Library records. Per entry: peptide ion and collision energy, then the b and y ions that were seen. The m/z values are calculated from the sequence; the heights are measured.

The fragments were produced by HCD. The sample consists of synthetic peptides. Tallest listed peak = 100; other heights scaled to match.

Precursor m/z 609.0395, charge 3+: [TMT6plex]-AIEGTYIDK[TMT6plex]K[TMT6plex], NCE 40
[
m/z: 367.270 Int.: 100 [y2^2]
m/z: 301.207 Int.: 88 [b1]
m/z: 376.276 Int.: 42 [y1]
m/z: 414.291 Int.: 41 [b2]
m/z: 543.334 Int.: 32 [b3]
m/z: 701.403 Int.: 26 [b5]
m/z: 733.534 Int.: 17 [y2]
m/z: 1092.578 Int.: 16 [b8]
m/z: 600.355 Int.: 15 [b4]
m/z: 641.892 Int.: 14 [y7^2]
m/z: 706.414 Int.: 13 [y8^2]
m/z: 864.466 Int.: 13 [b6]
m/z: 424.784 Int.: 10 [y3^2]
m/z: 762.956 Int.: 10 [y9^2]
m/z: 848.561 Int.: 10 [y3]
m/z: 562.858 Int.: 8 [y5^2]
m/z: 481.326 Int.: 7 [y4^2]
m/z: 961.645 Int.: 6 [y4]
m/z: 977.551 Int.: 5 [b7]
m/z: 613.381 Int.: 4 [y6^2]
m/z: 725.421 Int.: 4 [b9^2]
m/z: 1124.708 Int.: 4 [y5]
m/z: 1282.777 Int.: 2 [y7]
]

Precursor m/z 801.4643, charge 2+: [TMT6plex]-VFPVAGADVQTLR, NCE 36
[
m/z: 329.239 Int.: 100 [b1]
m/z: 476.307 Int.: 66 [b2]
m/z: 616.378 Int.: 54 [y5]
m/z: 1126.621 Int.: 45 [y11]
m/z: 175.119 Int.: 31 [y1]
m/z: 1273.690 Int.: 24 [y12]
m/z: 986.551 Int.: 19 [b8]
m/z: 672.428 Int.: 14 [b4]
m/z: 930.500 Int.: 14 [y9]
m/z: 743.465 Int.: 10 [b5]
m/z: 859.463 Int.: 10 [y8]
m/z: 1029.569 Int.: 6 [y10]
m/z: 573.360 Int.: 5 [b3]
m/z: 288.203 Int.: 4 [y2]
m/z: 517.309 Int.: 4 [y4]
m/z: 731.405 Int.: 4 [y6]
m/z: 800.487 Int.: 4 [b6]
m/z: 1085.619 Int.: 4 [b9]
m/z: 389.251 Int.: 3 [y3]
m/z: 563.814 Int.: 3 [y11^2]
m/z: 802.442 Int.: 3 [y7]
m/z: 871.524 Int.: 3 [b7]
m/z: 637.349 Int.: 2 [y12^2]
m/z: 1213.678 Int.: 2 [b10]
]

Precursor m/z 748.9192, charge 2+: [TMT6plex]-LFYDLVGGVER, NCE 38
[
m/z: 768.413 Int.: 100 [b4]
m/z: 729.425 Int.: 99 [y7]
m/z: 343.254 Int.: 80 [b1]
m/z: 175.119 Int.: 76 [y1]
m/z: 1154.584 Int.: 45 [y10]
m/z: 881.497 Int.: 43 [b5]
m/z: 490.323 Int.: 34 [b2]
m/z: 1007.516 Int.: 24 [y9]
m/z: 1094.608 Int.: 21 [b8]
m/z: 517.273 Int.: 18 [y5]
m/z: 980.565 Int.: 17 [b6]
m/z: 844.452 Int.: 16 [y8]
m/z: 616.341 Int.: 12 [y6]
m/z: 653.386 Int.: 12 [b3]
m/z: 1322.719 Int.: 10 [b10]
m/z: 460.251 Int.: 8 [y4]
m/z: 1037.587 Int.: 8 [b7]
m/z: 304.162 Int.: 6 [y2]
m/z: 1193.677 Int.: 5 [b9]
m/z: 403.230 Int.: 3 [y3]
]

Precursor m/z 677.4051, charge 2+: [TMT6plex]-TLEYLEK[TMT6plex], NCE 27
[
m/z: 376.276 Int.: 100 [y1]
m/z: 573.345 Int.: 48 [b3]
m/z: 781.466 Int.: 41 [y4]
m/z: 618.402 Int.: 37 [y3]
m/z: 978.535 Int.: 35 [b6]
m/z: 1023.592 Int.: 34 [y6]
m/z: 736.408 Int.: 33 [b4]
m/z: 505.318 Int.: 31 [y2]
m/z: 910.508 Int.: 30 [y5]
m/z: 331.218 Int.: 28 [b1]
m/z: 444.302 Int.: 20 [b2]
m/z: 849.492 Int.: 15 [b5]
]

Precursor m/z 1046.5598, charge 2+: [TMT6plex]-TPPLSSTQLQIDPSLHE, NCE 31
[
m/z: 582.288 Int.: 100 [y5]
m/z: 285.119 Int.: 59 [y2]
m/z: 331.218 Int.: 49 [b1]
m/z: 881.455 Int.: 33 [y16^2]
m/z: 1510.831 Int.: 22 [b12]
m/z: 697.315 Int.: 19 [y6]
m/z: 973.033 Int.: 13 [b16^2]
m/z: 1041.578 Int.: 11 [b8]
m/z: 1282.720 Int.: 10 [b10]
m/z: 398.203 Int.: 9 [y3]
m/z: 638.407 Int.: 9 [b4]
m/z: 1154.662 Int.: 9 [b9]
m/z: 1395.804 Int.: 7 [b11]
m/z: 485.235 Int.: 5 [y4]
m/z: 725.440 Int.: 5 [b5]
m/z: 810.399 Int.: 4 [y7]
m/z: 812.472 Int.: 4 [b6]
m/z: 913.519 Int.: 4 [b7]
m/z: 938.458 Int.: 4 [y8]
m/z: 1761.902 Int.: 4 [y16]
m/z: 1051.542 Int.: 3 [y9]
]

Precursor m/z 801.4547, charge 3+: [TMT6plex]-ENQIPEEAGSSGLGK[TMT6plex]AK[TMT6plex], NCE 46
[
m/z: 601.314 Int.: 100 [b3]
m/z: 473.256 Int.: 49 [b2]
m/z: 359.213 Int.: 35 [b1]
m/z: 714.398 Int.: 24 [b4]
m/z: 376.276 Int.: 20 [y1]
m/z: 447.313 Int.: 16 [y2]
m/z: 861.592 Int.: 6 [y4]
m/z: 431.300 Int.: 4 [y4^2]
m/z: 516.352 Int.: 2 [y6^2]
m/z: 631.895 Int.: 2 [y9^2]
m/z: 667.414 Int.: 2 [y10^2]
m/z: 731.935 Int.: 2 [y11^2]
m/z: 804.571 Int.: 2 [y3]
m/z: 844.983 Int.: 2 [y13^2]
m/z: 940.494 Int.: 2 [b6]
m/z: 1031.698 Int.: 2 [y6]
m/z: 1118.730 Int.: 2 [y7]
m/z: 1262.783 Int.: 2 [y9]
m/z: 402.789 Int.: 1 [y3^2]
m/z: 487.842 Int.: 1 [y5^2]
m/z: 559.869 Int.: 1 [y7^2]
m/z: 974.676 Int.: 1 [y5]
m/z: 1069.536 Int.: 1 [b7]
m/z: 1205.762 Int.: 1 [y8]
]